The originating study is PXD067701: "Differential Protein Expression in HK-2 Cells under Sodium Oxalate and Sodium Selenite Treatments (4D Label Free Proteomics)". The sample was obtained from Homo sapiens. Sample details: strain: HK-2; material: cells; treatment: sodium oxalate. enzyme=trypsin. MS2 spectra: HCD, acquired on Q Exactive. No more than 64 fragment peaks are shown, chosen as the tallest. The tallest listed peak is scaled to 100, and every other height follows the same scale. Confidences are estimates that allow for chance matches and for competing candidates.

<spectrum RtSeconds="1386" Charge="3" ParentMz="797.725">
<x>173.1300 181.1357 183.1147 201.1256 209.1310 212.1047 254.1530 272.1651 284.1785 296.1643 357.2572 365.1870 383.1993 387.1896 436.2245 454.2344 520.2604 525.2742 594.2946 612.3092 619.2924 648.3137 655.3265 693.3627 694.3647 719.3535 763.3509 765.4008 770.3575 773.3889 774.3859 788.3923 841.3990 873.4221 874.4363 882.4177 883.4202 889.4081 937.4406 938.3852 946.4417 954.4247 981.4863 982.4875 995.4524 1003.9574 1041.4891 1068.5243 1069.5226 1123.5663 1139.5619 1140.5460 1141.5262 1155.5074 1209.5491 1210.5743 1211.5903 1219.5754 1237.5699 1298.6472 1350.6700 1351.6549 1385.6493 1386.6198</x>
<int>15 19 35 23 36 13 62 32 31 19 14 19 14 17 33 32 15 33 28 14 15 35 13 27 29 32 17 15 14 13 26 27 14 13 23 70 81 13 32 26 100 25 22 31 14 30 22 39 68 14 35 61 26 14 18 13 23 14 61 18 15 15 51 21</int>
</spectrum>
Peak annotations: nothing assigned
Rank 1: unidentified